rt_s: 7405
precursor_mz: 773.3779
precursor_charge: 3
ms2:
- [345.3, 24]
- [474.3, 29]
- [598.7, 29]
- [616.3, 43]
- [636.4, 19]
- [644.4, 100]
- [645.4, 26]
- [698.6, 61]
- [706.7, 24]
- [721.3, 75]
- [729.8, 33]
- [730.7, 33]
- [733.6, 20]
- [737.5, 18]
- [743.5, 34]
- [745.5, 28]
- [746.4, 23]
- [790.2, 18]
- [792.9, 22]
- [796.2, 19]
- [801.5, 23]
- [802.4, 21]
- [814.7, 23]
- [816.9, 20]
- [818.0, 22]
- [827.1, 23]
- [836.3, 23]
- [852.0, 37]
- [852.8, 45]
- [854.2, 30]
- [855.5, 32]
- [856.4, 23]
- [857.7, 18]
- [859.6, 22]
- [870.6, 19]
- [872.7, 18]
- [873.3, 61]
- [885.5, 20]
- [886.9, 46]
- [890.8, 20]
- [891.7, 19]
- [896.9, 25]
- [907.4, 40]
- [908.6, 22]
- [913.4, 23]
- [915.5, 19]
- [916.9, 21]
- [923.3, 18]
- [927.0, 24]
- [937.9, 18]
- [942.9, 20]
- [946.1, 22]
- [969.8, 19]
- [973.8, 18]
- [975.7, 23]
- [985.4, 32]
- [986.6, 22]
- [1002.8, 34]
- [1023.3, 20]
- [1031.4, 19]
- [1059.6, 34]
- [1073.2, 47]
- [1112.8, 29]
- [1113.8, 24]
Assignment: [+42.0106]-SQDNEYGAGQIQVLEGLEAVR
Match probability: 99%
Monoisotopic mass: 2317.1186 Da
Precursor error: -2.9 ppm
Bond coverage: 8 of 20
Protein's organism: Haloferax volcanii
Precursor neutral mass: 2317.112 Da
Residues whose order the peaks leave open: S1-Q2, N4-E5, Y6-G7, G9-E15, G16-L17, A19-R21
Annotated peaks:
345.3: y3
474.3: y4
616.3: b5
644.4: y6
645.4: y6 13C
706.7: y13(2+)
836.3: b7
852.0: y16(2+)
907.4: b8
973.8: y18(2+)
1031.4: y19(2+)

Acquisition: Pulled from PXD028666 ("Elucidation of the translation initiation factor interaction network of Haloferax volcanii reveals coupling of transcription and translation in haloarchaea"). organism=Haloferax volcanii. Conditions of this sample: material: cytoplasmic extract, nickel affinity eluate; extract: His6-tag co-affinity isolation, tryptic digest. The proteins had been digested by trypsin. Acquisition details: instrument LTQ Orbitrap Velos, fragmentation CID. Low-resolution MS/MS; allow 0.5 m/z on fragment masses.